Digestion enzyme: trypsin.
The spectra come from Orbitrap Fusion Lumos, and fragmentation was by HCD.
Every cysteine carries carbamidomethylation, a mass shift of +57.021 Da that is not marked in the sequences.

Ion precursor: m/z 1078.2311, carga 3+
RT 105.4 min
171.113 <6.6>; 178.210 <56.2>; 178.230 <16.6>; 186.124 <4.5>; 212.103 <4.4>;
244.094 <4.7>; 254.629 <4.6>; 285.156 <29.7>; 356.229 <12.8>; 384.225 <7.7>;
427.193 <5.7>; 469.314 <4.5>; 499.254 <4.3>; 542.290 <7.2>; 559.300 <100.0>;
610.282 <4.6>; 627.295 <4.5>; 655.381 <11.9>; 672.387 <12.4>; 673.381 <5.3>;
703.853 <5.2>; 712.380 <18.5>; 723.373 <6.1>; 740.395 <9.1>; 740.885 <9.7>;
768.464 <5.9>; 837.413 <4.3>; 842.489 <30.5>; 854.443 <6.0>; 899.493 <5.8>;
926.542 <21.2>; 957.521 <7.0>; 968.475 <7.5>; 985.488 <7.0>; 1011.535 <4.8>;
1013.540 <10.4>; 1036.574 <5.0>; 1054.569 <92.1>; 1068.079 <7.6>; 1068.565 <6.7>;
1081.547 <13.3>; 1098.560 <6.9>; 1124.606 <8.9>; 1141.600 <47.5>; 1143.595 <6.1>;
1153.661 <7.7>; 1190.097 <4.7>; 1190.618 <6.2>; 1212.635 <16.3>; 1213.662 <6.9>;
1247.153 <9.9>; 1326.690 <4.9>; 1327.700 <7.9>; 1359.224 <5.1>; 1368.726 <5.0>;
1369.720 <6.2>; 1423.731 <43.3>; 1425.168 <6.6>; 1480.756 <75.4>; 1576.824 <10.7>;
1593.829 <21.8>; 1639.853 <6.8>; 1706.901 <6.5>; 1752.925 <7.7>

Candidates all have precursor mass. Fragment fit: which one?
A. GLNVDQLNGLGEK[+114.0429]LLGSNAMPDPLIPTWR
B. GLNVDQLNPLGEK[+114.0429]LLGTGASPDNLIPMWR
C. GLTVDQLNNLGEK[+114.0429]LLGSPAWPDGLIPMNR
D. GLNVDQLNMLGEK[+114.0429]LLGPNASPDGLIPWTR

GLNVDQLNMLGEK[+114.0429]LLGPNASPDGLIPWTR, listed as D. Totals of matched b and y ions: 10 for A, 8 for B, 3 for C and 27 for D.

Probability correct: 0.99
Ions assigned: 171.113 is b2 | 212.103 is internal-PN | 244.094 is internal-DQ | 285.156 is b3 | 356.229 is a4 | 384.225 is b4 | 469.314 is internal-K[+114.0429]LL | 499.254 is b5 | 559.300 is y4 | 610.282 is b6-NH3 | 672.387 is y5 | 703.853 is y13-NH3²⁺ | 712.380 is y13²⁺ | 723.373 is b7-NH3 | 740.395 is b7 | 740.885 is y14²⁺ | 837.413 is b8-NH3 | 842.489 is y7 | 854.443 is b8 | 957.521 is y8 | 985.488 is b9 | 1036.574 is y9-H2O | 1054.569 is y9 | 1068.079 is y19²⁺ | 1081.547 is b10-NH3 | 1098.560 is b10 | 1124.606 is y20²⁺ | 1141.600 is y10 | 1212.635 is y11 | 1247.153 is y22²⁺ | 1326.690 is y12 | 1327.700 is y12+i | 1359.224 is y24-NH3²⁺ | 1423.731 is y13 | 1480.756 is y14 | 1576.824 is y15-NH3 | 1593.829 is y15 | 1639.853 is b14 | 1706.901 is y16 | 1752.925 is b15